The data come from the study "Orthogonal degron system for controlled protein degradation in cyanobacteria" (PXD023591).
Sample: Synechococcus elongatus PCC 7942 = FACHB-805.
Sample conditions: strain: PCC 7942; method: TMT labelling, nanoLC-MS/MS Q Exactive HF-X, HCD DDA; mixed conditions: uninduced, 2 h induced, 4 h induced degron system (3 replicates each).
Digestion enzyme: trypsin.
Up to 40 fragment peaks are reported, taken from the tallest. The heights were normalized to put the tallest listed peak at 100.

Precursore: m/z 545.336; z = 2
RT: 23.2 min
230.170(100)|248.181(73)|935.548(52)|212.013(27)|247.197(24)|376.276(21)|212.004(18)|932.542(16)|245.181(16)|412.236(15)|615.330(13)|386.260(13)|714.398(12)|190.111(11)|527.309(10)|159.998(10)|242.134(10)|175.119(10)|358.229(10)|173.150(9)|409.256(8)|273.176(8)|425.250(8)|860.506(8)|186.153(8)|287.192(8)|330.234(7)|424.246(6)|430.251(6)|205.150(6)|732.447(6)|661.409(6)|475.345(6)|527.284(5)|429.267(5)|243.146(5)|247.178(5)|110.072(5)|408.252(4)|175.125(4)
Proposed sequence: (+229.16)-GAADAVK(+229.16) (near certain, 99%)
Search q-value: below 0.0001
Observed mass: 1088.657 Da
Residues whose order the peaks leave open: D4-A5
Labelled peaks:
ion	m/z
whole tag	230.17
y_1	376.28
b_5	615.33
b_6	714.40
b_2	358.23
b_1	287.19
a_2	330.23
y_5	732.45
y_4	661.41
y_2	475.35
b_3	429.27